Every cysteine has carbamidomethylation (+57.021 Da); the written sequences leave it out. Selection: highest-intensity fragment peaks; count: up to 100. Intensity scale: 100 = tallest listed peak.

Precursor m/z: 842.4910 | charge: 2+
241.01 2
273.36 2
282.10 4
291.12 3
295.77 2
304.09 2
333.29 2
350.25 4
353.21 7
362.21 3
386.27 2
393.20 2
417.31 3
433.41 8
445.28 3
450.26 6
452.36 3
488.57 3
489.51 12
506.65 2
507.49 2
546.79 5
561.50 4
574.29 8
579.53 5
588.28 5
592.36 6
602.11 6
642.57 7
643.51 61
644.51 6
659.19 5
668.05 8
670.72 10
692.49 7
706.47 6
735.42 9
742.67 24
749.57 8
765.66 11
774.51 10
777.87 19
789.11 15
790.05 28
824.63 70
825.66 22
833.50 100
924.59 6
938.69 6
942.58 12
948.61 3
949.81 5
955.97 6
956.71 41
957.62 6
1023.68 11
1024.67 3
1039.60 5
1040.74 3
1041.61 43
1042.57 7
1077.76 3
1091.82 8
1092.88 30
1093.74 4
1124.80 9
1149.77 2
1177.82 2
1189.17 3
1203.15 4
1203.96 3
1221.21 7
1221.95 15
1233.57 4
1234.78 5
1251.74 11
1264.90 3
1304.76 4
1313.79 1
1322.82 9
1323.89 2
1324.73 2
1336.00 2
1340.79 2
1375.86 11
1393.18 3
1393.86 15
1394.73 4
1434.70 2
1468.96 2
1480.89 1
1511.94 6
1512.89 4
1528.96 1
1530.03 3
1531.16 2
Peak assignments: 833.50 [parent-H2O++], 824.63 [y8-NH3], 643.51 [y6], 1041.61 [b9], 956.71 [y9], 1092.88 [y10], 742.67 [y7], 825.66 [y8-NH3 isotope], 777.87 [y14++], 1221.95 [y11], 1393.86 [b13], 942.58 [b8], 1023.68 [b9-H2O], 765.66 [b14++], 1375.86 [b13-H2O], 1251.74 [b11], 1322.82 [b12], 668.05 [y12++], 574.29 [b5-H2O], 749.57 [y13++], 433.41 [y4], 1042.57 [b9 isotope], 924.59 [b8-H2O], 644.51 [y6 isotope], 1511.94 [b14-H2O], 592.36 [b5], 938.69 [y9-H2O], 957.62 [y9 isotope], 1234.78 [b11-NH3], 1304.76 [b12-H2O], 350.25 [b3], 1394.73 [b13 isotope], 1093.74 [y10 isotope], 1530.03 [b14], 445.28 [b4-H2O], 1531.16 [b14 isotope], 273.36 [y2-H2O], 1323.89 [b12 isotope]
Sequence: EGYLEK(+8)DVVPIAAK(+8)K(+8) [99%]
Mods: a heavy SILAC label on K6, a heavy SILAC label on K14 and a heavy SILAC label on K15
Monoisotopic mass: 1682.9669 Da
Precursor mass error: +0.3 ppm
Share of listed intensity explained: 69%
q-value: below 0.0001
From protein: DUF2188 domain-containing protein (NWMN_2406, A0A0H3KIU5)
Protein's organism: Staphylococcus aureus
Observed mass: 1682.967 Da

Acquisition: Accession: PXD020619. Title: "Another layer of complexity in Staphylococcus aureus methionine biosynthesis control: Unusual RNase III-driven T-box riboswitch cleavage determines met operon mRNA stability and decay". The sample material stems from Staphylococcus aureus subsp. aureus str. Newman. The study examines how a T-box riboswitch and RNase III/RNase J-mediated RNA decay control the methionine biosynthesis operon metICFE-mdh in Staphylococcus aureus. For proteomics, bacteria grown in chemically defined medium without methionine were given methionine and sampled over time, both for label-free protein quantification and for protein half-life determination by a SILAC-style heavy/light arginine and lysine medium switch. Conditions of this sample: strain: Newman; material: cells; medium: chemically defined medium without methionine; treatment: methionine addition after methionine deprivation; dose: 10 mM methionine. The protease here was trypsin. Fragment tolerance: 0.5 m/z.